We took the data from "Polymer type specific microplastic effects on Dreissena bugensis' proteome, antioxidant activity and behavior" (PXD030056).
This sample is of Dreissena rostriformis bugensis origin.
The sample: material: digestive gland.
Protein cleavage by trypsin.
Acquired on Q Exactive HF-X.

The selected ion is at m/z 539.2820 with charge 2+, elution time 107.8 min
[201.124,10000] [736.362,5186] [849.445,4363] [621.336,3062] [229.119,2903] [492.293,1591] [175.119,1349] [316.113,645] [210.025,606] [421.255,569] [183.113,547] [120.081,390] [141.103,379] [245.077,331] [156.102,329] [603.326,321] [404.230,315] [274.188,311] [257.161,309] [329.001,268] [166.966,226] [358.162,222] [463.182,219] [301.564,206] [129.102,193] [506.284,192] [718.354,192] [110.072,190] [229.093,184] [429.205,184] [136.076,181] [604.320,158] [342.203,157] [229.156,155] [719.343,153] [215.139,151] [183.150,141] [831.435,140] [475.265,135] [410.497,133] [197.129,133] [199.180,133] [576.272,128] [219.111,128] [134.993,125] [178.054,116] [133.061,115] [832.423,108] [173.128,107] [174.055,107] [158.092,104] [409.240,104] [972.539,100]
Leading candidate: DIIDEAFVR
Posterior probability: 0.99
Lower-ranked matches: -
Chemical formula: C48H76N12O16
Calculated mass: 1076.5502 Da
Precursor error: -0.7 ppm
Intensity explained: 86%
Bond coverage: 7 of 8
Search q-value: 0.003
Protein: Beta-hexosaminidase (DPMN_048373, A0A9D4DDB0)
Observed mass: 1076.549 Da
Peptide ends: one end was not made by the enzyme
Order not fixed by the main ion series: D1-I2
Ion assignments: 175.119 y1 +R, 274.188 y2 +V, 421.255 y3 +F, 492.293 y4 +A, 621.336 y5 +E, 736.362 y6 +D, 849.445 y7 +I, 229.119 b2 +DI, 342.203 b3 +I, 158.092 y1-NH3, 257.161 y2-NH3, 404.230 y3-NH3, 475.265 y4-NH3, 603.326 y5-H2O, 718.354 y6-H2O, 719.343 y6-NH3, 831.435 y7-H2O, 832.423 y7-NH3, 201.124 a2, 219.111 int(AF), 245.077 int(DE), 316.113 int(DEA), 358.162 int(IDE), 463.182 int(DEAF), 120.081 immonium F